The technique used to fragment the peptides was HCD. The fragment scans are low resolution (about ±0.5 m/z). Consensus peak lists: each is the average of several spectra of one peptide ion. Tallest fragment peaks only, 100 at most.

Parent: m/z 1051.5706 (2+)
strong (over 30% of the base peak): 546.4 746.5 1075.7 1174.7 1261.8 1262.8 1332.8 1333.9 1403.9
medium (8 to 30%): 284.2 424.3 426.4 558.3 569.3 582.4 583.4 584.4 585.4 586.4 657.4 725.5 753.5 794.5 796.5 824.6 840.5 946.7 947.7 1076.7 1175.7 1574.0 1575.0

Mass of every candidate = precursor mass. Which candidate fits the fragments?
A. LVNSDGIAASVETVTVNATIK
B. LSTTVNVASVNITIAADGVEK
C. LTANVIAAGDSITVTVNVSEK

Answer: A
The b and y ion matches total 10 for A, 0 for B and 0 for C.

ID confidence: very high
Assignments:
ion	m/z
y5	546.4
a6	558.3
b6-NH3	569.3
b6	586.4
y7	746.5
b8-NH3	753.5
b9-NH3	824.6
y9	946.7
y9 isotope	947.7
y10	1075.7
y10 isotope	1076.7
y11	1174.7
y11 isotope	1175.7
y12	1261.8
y12 isotope	1262.8
y13	1332.8
y13 isotope	1333.9
y14	1403.9
y16	1574.0
y16 isotope	1575.0